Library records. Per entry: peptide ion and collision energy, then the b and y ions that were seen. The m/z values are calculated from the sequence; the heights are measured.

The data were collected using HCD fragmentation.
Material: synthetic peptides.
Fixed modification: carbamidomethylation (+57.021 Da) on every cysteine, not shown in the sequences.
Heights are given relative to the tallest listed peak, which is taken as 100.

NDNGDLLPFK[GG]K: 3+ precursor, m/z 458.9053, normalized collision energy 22
147.113	2	y1
230.077	3	b2
317.190	62	y4 2+
373.732	2	y5 2+
389.251	3	y2
516.168	10	b5
536.319	6	y3
573.319	2	y9 2+
629.253	35	b6
630.833	4	y10 2+
633.372	100	y4
742.337	4	b7
746.456	2	y5

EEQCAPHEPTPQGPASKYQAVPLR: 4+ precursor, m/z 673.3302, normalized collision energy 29
175.119	13	y1
193.132	2	y3 2+
259.092	10	b2
385.256	43	y3
387.151	4	b3
410.572	10	y11 3+
423.745	2	y7 2+
484.324	11	y4
487.793	4	y8 2+
504.616	71	y14 3+
531.309	9	y9 2+
555.361	24	y5
566.827	8	y10 2+
570.649	2	y16 3+
615.354	47	y11 2+
643.864	97	y12 2+
659.350	19	y18 3+
683.420	24	y6
691.701	37	y19 3+
707.894	17	y13 2+
715.380	11	y20 3+
756.420	100	y14 2+
768.723	24	y21 3+
811.409	10	y22 3+
846.483	38	y7
854.424	3	y23 3+
855.470	42	y16 2+
919.992	9	y17 2+
974.578	6	y8
981.373	6	b8
988.521	4	y18 2+
1037.047	5	y19 2+
1061.610	8	y9
1072.566	2	y20 2+
1132.647	3	y10
1179.474	8	b10
1229.700	6	y11
1286.722	7	y12
1511.833	2	y14

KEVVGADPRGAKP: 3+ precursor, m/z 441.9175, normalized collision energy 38
116.071	100	y1
244.166	1	y2
258.145	7	b2
264.666	3	y5 2+
313.193	29	y6 2+
357.213	13	b3
456.282	5	b4
513.303	1	b5
528.325	17	y5
584.340	1	b6
625.378	21	y6
699.367	6	b7
868.464	3	y9
967.532	2	y10

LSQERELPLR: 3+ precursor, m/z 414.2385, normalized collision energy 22
175.119	1	y1
193.132	2	y3 2+
201.123	5	b2
372.188	2	b6 2+
385.256	9	y3
392.245	1	y6 2+
428.730	1	b7 2+
456.767	5	y7 2+
520.796	38	y8 2+
564.312	100	y9 2+
743.368	2	b6

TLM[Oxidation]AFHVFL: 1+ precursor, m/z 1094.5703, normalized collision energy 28
433.212	9	b4
515.298	35	y4
580.280	11	b5
662.366	9	y5
717.339	71	b6
733.403	5	y6
816.407	100	b7
880.439	4	y7
963.476	39	b8

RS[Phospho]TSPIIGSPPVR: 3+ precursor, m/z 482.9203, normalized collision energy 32
175.119	9	y1
234.650	16	y4 2+
256.597	2	b4 2+
274.187	2	y2
278.166	2	y5 2+
305.123	3	b5 2+
324.107	2	b2
371.240	14	y3
468.293	37	y4
512.186	36	b4
555.325	19	y5
609.239	2	b5
612.346	100	y6
722.323	64	b6
725.430	40	y7
835.407	2	b7
838.515	2	y8
892.429	2	b8

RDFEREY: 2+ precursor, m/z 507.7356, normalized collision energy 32
182.081	53	y1
272.135	42	b2
352.677	85	b5 2+
417.199	45	b6 2+
419.204	27	b3
467.225	40	y3
548.246	81	b4
596.267	16	y4
743.336	100	y5
858.363	76	y6

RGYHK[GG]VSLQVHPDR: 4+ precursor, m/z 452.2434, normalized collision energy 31
175.119	23	y1
194.103	4	y3 2+
257.630	7	b4 2+
262.632	12	y4 2+
290.146	4	y2
312.167	3	y5 2+
376.196	5	y6 2+
377.193	14	b3
378.699	19	b5 2+
387.199	100	y3
395.216	2	b9 3+
428.233	14	b6 2+
431.574	3	y10 3+
432.738	7	y7 2+
471.749	7	b7 2+
473.925	3	b11 3+
476.254	27	y8 2+
477.260	5	y11 3+
514.252	30	b4
524.258	34	y4
525.788	15	y9 2+
528.291	12	b8 2+
544.618	3	b13 3+
550.622	3	y13 3+
592.320	29	b9 2+
623.326	16	y5
641.854	14	b10 2+
646.857	5	y10 2+
751.385	9	y6
756.390	4	b5
855.458	3	b6
864.469	2	y7
951.501	7	y8
1050.569	1	y9

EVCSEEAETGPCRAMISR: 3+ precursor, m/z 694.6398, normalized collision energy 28
229.118	6	b2
389.149	1	b3
495.752	5	y8 2+
524.263	16	y9 2+
574.787	19	y10 2+
639.308	19	y11 2+
674.827	48	y12 2+
739.348	55	y13 2+
803.869	45	y14 2+
847.385	98	y15 2+
927.401	100	y16 2+

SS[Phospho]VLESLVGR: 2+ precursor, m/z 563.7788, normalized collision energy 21
175.119	4	y1
232.140	36	y2
255.038	8	b2
331.209	27	y3
354.106	12	b3
387.229	2	y7 2+
436.764	2	y8 2+
444.293	18	y4
467.190	18	b4
531.325	78	y5
596.233	10	b5
660.367	100	y6
683.265	2	b6
773.452	81	y7
872.520	14	y8
895.417	4	b8

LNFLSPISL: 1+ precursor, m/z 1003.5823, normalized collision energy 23
219.134	1	y2
228.134	3	b2
375.203	16	b3
429.271	100	y4
488.287	7	b4
516.303	35	y5
575.319	28	b5
629.387	5	y6
672.372	6	b6
776.455	6	y7
785.456	25	b7
872.488	21	b8
890.498	2	y8

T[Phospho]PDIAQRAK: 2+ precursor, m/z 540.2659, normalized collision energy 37
147.113	4	y1
218.150	2	y2
279.074	1	b2
287.177	2	y5 2+
343.719	8	y6 2+
374.251	6	y3
401.233	3	y7 2+
449.759	26	y8 2+
502.310	15	y4
573.347	61	y5
686.431	100	y6
801.458	35	y7
898.510	34	y8

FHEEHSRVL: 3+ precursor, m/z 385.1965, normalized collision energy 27
132.102	2	y1
231.170	1	y2
285.135	23	b2
306.185	14	y5 2+
340.643	7	b5 2+
370.706	5	y6 2+
387.271	5	y3
414.177	7	b3
435.227	23	y7 2+
462.210	4	b7 2+
474.303	37	y4
503.757	100	y8 2+
511.744	2	b8 2+
543.220	4	b4
611.362	6	y5
740.405	8	y6
869.448	6	y7